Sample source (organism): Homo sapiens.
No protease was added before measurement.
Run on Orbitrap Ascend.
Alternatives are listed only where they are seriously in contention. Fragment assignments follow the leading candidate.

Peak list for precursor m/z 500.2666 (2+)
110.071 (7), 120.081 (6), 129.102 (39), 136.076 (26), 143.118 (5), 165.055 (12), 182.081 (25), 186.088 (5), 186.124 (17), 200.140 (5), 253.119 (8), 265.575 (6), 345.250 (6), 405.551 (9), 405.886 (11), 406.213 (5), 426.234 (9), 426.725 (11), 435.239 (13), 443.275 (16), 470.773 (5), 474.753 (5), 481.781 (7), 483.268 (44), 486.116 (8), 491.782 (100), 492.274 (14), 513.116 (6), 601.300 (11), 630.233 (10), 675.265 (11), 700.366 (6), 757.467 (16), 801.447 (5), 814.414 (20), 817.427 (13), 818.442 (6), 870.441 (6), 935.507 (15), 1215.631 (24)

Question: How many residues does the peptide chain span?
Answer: Its length is 9 residues.

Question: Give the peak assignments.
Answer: y(1) +Y at 182.081, y(5) at 601.300, y(6) +V at 700.366, y(7) +N at 814.414, b(2) +GK at 186.124, Y immonium at 136.076

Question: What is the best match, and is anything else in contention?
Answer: GKNVGYAKY
Probability: 95%

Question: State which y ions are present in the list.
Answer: y1, y5, y6 and y7.

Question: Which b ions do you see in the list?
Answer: b2.

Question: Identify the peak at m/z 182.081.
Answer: That's y(1) at m/z 182.081, in other words the last residue (Y), charge 1+.

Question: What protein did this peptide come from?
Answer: RNA-binding protein 45 (RBM45, Q8IUH3), residues 426 to 434.